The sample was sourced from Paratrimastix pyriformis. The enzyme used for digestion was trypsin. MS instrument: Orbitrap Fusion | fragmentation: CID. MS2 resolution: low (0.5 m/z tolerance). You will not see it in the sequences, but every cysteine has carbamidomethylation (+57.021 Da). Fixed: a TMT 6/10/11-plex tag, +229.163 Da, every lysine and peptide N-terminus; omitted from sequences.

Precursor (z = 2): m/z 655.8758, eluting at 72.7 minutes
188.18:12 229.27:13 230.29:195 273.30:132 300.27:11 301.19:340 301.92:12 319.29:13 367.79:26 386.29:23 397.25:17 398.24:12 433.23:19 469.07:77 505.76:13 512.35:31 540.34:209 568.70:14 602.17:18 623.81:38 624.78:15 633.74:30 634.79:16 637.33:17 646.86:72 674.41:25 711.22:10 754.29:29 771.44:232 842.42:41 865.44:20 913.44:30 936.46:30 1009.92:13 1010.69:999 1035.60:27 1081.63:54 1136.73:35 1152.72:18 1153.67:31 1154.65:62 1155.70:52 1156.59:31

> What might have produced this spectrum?
APAAPPMAVTR
Chance of being right: 99%

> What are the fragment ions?
273.30,a1
301.19,b1
386.29,y7^2
512.35,a4
540.34,b4
646.86,p-H2O^2
674.41,y6
771.44,y7
842.42,y8
913.44,y9
936.46,b8
1010.69,y10
1035.60,b9
1136.73,b10

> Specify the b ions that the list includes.
b1, b4, b8, b9 and b10.

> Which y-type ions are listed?
y6, y7, y8, y9 and y10.

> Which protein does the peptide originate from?
Microtubule-associated protein (PAPYR_3485, A0ABQ8USV7), residues 509 to 519.

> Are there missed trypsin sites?
Zero.